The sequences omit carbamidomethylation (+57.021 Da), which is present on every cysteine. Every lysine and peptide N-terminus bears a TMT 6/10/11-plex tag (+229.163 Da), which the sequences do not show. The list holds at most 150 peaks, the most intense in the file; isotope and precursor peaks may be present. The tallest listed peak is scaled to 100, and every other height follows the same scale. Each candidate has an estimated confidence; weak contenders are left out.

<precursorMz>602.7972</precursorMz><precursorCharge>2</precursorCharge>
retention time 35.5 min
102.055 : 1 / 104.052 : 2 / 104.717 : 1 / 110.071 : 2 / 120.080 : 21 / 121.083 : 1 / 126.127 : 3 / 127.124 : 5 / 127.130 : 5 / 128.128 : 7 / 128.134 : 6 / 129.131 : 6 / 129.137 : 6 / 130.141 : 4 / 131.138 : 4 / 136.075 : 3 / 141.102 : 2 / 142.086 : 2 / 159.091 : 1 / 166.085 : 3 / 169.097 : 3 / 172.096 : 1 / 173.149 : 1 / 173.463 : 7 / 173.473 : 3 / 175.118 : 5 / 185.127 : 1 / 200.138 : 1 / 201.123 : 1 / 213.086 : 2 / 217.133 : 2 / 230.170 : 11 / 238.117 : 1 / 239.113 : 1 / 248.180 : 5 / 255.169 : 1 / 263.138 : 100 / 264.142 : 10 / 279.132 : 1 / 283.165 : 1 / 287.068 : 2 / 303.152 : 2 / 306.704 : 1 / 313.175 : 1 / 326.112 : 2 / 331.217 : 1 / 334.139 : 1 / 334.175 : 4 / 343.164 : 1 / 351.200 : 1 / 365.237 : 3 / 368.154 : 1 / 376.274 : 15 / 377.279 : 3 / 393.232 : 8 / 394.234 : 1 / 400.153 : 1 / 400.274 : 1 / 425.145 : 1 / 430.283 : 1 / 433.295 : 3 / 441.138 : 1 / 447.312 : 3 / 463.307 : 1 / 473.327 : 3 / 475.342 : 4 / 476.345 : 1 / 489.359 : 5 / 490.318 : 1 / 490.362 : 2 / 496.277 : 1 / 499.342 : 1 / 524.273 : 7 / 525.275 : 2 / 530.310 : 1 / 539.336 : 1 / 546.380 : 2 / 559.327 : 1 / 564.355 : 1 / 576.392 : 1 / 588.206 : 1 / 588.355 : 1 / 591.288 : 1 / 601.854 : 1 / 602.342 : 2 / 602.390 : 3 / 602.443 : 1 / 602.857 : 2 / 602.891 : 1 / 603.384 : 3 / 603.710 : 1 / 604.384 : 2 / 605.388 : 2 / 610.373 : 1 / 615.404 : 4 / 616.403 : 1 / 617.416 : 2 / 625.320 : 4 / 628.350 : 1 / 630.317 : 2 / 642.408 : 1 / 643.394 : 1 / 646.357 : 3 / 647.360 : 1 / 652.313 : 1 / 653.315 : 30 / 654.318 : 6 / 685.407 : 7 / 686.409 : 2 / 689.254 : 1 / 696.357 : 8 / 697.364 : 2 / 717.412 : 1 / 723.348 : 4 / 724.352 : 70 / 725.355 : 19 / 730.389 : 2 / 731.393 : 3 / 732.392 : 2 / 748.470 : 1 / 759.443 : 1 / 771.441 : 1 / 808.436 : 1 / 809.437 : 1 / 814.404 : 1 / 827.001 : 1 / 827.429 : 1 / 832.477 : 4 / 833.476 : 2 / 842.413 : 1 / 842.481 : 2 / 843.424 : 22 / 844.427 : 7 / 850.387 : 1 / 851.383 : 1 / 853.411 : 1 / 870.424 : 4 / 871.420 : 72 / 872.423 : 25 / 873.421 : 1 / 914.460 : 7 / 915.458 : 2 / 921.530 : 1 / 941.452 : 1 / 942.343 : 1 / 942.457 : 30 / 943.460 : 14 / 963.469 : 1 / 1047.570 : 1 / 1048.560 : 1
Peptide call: YMEAFAPF
Posterior probability: 0.99
Mods: only the fixed ones
Calculated monoisotopic mass: 1203.5837 Da
Measured neutral mass: 1203.580 Da
Cleavage: one end was not made by the enzyme
Stretches of unproven order: none
Labelled peaks: E immonium (102.055); M immonium (104.052); F immonium (120.080); F immonium iso1 (121.083); reporter (126.127); reporter (127.124); reporter (127.130); reporter (128.128); reporter (128.134); reporter (129.131); reporter (129.137); reporter (130.141); reporter (131.138); Y immonium (136.075); internal AP-CO (141.102); y1 (166.085); internal AP (169.097); tag ion (230.170); y2 (263.138); y2 iso1 (264.142); y3 (334.175); a1 (365.237); b1 (393.232); b1 iso1 (394.234); a2 (496.277); b2 (524.273); b2 iso1 (525.275); a3 (625.320); b3 (653.315); b3 iso1 (654.318); a4 (696.357); a4 iso1 (697.364); b4 (724.352); b4 iso1 (725.355); a5 (843.424); a5 iso1 (844.427); b5-H2O (853.411); b5 (871.420); b5 iso1 (872.423); b5 iso2 (873.421); a6 (914.460); a6 iso1 (915.458); b6 (942.457); b6 iso1 (943.460)

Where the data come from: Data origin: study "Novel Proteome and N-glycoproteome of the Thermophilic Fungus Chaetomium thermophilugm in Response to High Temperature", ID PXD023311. The sample comes from Thermochaetoides thermophila. Sample conditions: strain: CGMCC 3.17990; material: mycelium; medium: CCM medium; time: 3 days growth; temperature: 30, 50 and 55 °C mixed in one TMT set; fraction: 5. Digestion: trypsin. MS2 spectra: HCD, acquired on Q Exactive Plus.